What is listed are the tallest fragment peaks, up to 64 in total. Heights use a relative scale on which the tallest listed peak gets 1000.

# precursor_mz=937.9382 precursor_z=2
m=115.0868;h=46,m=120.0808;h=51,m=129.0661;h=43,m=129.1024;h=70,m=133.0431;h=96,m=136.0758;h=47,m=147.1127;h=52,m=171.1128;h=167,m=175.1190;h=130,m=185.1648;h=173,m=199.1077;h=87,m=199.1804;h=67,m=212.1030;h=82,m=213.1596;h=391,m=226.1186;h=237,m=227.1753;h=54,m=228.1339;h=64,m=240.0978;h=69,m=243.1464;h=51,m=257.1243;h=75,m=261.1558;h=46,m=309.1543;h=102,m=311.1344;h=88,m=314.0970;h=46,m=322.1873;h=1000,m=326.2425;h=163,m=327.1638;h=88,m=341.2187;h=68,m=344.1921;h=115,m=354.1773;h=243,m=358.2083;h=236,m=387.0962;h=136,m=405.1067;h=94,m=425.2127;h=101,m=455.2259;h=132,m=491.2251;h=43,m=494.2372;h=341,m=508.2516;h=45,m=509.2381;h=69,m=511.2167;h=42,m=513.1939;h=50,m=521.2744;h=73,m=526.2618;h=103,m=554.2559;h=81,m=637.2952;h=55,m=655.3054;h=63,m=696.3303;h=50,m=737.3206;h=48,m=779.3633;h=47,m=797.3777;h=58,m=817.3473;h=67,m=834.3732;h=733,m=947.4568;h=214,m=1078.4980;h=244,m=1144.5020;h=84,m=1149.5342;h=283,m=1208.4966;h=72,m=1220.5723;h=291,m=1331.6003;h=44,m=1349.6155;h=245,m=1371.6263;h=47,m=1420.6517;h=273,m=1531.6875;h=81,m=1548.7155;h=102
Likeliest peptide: TPQQAEAAMLPGADGDFR (firm)
Molecular formula: C79H123N23O28S | Precursor error: -0.5 ppm | Share of listed intensity explained: 69%
Annotation: 322.1873 [y2+], 834.3732 [y8+], 494.2372 [y4+], 1220.5723 [y12+], 1149.5342 [y11+], 1420.6517 [y14+], 1349.6155 [y13+], 1078.4980 [y10+], 354.1773 [int PQQ], 226.1186 [int PQ], 947.4568 [y9+], 171.1128 [a2+], 455.2259 [b4+], 175.1190 [y1+], 526.2618 [b5+], 309.1543 [b3-H2O+], 1548.7155 [y15+], 425.2127 [int PQQA], 327.1638 [b3+], 199.1077 [b2+], 1531.6875 [y15-NH3+], 554.2559 [int PQQAE], 257.1243 [int QQ], 509.2381 [b5-NH3+], 817.3473 [y8-NH3+], 655.3054 [b6+], 797.3777 [b8+], 637.2952 [b6-H2O+], 120.0808 [imm(F)], 513.1939 [int PGADGD], 737.3206 [y7+], 779.3633 [b8-H2O+], 508.2516 [b5-H2O+], 1331.6003 [y13-H2O+], 129.0661 [int GA]

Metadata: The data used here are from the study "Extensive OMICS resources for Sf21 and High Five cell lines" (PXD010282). The study's record names Spodoptera frugiperda and Trichoplusia ni. Experimental condition: strain: Sf21; material: cells; extract: tryptic peptides, high pH reversed-phase prefractionated; method: MaxQuant Andromeda peak list, HCD FTMS. The digesting enzyme was trypsin. Where isotope peaks gave a fragment's charge, it was converted to its singly charged m/z.